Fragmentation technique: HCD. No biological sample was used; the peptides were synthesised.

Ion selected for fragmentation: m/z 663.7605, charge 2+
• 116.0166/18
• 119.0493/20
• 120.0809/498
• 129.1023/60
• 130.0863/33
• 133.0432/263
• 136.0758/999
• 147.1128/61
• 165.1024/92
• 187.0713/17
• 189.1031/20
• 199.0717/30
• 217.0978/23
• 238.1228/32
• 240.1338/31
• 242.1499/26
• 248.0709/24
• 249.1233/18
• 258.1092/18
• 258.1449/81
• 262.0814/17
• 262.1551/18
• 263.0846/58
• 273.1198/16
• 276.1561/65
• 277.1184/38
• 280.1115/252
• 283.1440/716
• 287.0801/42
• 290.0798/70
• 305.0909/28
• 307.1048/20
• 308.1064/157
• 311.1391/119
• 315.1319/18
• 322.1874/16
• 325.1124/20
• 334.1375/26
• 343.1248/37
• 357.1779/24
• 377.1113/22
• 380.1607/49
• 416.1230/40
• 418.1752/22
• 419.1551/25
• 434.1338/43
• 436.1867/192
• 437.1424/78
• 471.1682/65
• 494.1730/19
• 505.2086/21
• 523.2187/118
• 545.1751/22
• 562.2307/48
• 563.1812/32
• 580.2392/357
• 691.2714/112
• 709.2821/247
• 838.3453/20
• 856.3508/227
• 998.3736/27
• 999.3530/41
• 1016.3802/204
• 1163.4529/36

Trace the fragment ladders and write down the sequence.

The precursor has m/z 663.7605 and charge 2+, which gives a neutral mass of 1325.506 Da.

The y series is read from the C-terminus and starts from water plus a proton (19.018):
y1 147.1128: +128.0950 = K
y2 276.1561: +129.0433 = E
y3 436.1867: +160.0306 = C(+57.02)
y4 523.2187: +87.0320 = S
y5 580.2392: +57.0205 = G
y6 709.2821: +129.0429 = E
y7 856.3508: +147.0687 = F
y8 1016.3802: +160.0294 = C(+57.02)
y9 1163.4529: +147.0727 = F
Delta mass, final y ion to intact peptide (MH+): 163.06 = Y

The b ions, taken from the N-terminus, build up from a proton (1.007):
b2 311.1391: +310.1318 = a gap (could be F + Y, in either order)
b3 471.1682: +160.0291 = C(+57.02)

Result: YFC[+57.0215]FEGSC[+57.0215]EK, 1325.506 Da (calculated).

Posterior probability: 0.99
Ions assigned: imm. F 120.08 | y(1)-H2O 129.10 | y(1)-NH3 130.09 | imm. C(cam) 133.04 | imm. Y 136.08 | y(1) 147.11 | int. EG 187.07 | int. SC[+57.0215] 248.07 | int. FE-CO 249.12 | y(2)-H2O 258.14 | y(2) 276.16 | int. FE 277.12 | int. FC[+57.0215]-CO 280.11 | a(2) 283.14 | int. GSC[+57.0215]-H2O 287.08 | int. C[+57.0215]E 290.08 | int. GSC[+57.0215] 305.09 | int. FC[+57.0215] 308.11 | b(2) 311.14 | int. FEG 334.14 | int. SC[+57.0215]E 377.11 | y(3)-H2O 418.18 | y(3)-NH3 419.16 | int. EGSC[+57.0215] 434.13 | y(3) 436.19 | b(3) 471.17 | int. C[+57.0215]FEG 494.17 | y(4)-H2O 505.21 | y(4) 523.22 | y(5)-H2O 562.23 | y(5) 580.24 | y(6)-H2O 691.27 | y(6) 709.28 | y(7)-H2O 838.35 | y(7) 856.35 | y(8)-H2O 998.37 | y(8)-NH3 999.35 | y(8) 1016.38 | y(9) 1163.45